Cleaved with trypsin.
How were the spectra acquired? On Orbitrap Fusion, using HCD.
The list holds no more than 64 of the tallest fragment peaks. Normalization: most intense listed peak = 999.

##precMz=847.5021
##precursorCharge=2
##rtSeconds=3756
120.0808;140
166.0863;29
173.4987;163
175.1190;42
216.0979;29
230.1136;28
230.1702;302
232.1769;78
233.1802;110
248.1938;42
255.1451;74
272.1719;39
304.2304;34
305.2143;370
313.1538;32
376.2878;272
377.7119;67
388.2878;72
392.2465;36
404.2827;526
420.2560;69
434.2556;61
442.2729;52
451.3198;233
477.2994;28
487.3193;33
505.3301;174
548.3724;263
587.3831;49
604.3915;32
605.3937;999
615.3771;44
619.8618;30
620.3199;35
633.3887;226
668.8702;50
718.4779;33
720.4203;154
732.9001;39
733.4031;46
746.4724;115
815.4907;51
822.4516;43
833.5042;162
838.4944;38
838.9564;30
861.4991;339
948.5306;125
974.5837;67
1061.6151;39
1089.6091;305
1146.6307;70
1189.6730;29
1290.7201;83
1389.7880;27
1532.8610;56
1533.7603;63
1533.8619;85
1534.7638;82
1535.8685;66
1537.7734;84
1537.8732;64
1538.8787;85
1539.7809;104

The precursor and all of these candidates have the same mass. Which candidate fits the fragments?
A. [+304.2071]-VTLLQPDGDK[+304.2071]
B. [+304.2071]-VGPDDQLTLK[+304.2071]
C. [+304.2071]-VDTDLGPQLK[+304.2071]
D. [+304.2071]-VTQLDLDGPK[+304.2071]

Answer: D

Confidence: 0.99
Peak assignments: y(3) = 605.3937, b(1) = 404.2827, cleaved tag = 305.2143, b(5) = 861.4991, b(7) = 1089.6091, a(1) = 376.2878, y(2) = 548.3724, y(1) = 451.3198, b(3) = 633.3887, b(2) = 505.3301, y(5) = 833.5042, y(4) = 720.4203, y(6) = 948.5306, b(4) = 746.4724, y(9) = 1290.7201, b(8) = 1146.6307, b(6) = 974.5837, y(5)-18 = 815.4907, y(3)-18 = 587.3831, b(3)-18 = 615.3771, y(7) = 1061.6151, prec-18^2+ = 838.4944, a(4) = 718.4779, b(2)-18 = 487.3193, y(8) = 1189.6730, TQ internal = 230.1136